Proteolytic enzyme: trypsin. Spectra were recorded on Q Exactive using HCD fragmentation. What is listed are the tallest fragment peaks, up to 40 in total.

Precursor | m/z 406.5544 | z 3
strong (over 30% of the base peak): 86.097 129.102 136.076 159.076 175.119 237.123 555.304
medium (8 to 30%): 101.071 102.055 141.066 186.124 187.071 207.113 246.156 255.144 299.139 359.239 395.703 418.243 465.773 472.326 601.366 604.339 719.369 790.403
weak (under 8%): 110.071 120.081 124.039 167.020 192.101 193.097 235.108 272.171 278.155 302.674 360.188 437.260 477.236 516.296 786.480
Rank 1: GETGSGKELLAR (0.98)
Modified residues: none | Formula: C50H88N16O19 | Theoretical neutral mass: 1216.6412 Da | Error: +0.2 ppm | Bond coverage: 9 of 11 | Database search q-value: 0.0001 | Order taken from the database: G1-E2, G6-K7
Peak identities:
mz,ion
86.097,imm(L/I)
102.055,imm(E)
159.076,a2
175.119,y1
187.071,b2
246.156,y2
359.239,y3
437.260,y8^2
465.773,y9^2
472.326,y4
516.296,y10^2
601.366,y5
786.480,y7